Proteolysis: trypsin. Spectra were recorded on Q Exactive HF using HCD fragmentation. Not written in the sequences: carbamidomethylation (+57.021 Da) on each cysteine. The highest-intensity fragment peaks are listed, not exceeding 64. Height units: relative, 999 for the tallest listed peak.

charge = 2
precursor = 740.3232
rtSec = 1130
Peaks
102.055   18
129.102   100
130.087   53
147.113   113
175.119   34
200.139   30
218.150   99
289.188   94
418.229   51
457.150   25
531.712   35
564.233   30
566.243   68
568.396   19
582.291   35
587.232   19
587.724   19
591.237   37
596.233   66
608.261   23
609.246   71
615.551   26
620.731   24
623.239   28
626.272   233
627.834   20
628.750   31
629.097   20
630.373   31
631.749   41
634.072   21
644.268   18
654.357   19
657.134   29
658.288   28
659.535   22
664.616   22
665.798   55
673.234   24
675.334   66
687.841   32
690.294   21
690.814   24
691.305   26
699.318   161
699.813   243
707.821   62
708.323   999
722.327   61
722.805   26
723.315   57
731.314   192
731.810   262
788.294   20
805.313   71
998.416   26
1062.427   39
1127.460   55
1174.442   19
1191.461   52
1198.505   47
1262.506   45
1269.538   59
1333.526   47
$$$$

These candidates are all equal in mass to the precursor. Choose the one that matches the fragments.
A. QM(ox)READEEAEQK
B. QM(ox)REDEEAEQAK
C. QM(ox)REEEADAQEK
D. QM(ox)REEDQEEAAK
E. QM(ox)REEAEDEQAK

(D)
Count the b and y ions that match: 2 for A, 7 for B, 3 for C, 14 for D and 6 for E.

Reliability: 99%
Assignments: {"immonium E": 102.055, "y1-H2O": 129.102, "y1-NH3": 130.087, "y1": 147.113, "y2-H2O": 200.139, "y2": 218.150, "y3": 289.188, "y4": 418.229, "b8^2+": 531.712, "b9-H2O^2+": 587.232, "b9-NH3^2+": 587.724, "b9^2+": 596.233, "b10-NH3^2+": 623.239, "b10^2+": 631.749, "y6": 675.334, "b5": 690.294, "precursor-CH4SO^2+": 708.323, "precursor-H2O^2+": 731.314, "precursor-NH3^2+": 731.810, "b6-NH3": 788.294, "b6": 805.313, "b8-CH4SO": 998.416, "b8": 1062.427, "b9-CH4SO": 1127.460, "b9-NH3": 1174.442, "b9": 1191.461, "b10-CH4SO": 1198.505, "b10": 1262.506, "b11-CH4SO": 1269.538, "b11": 1333.526}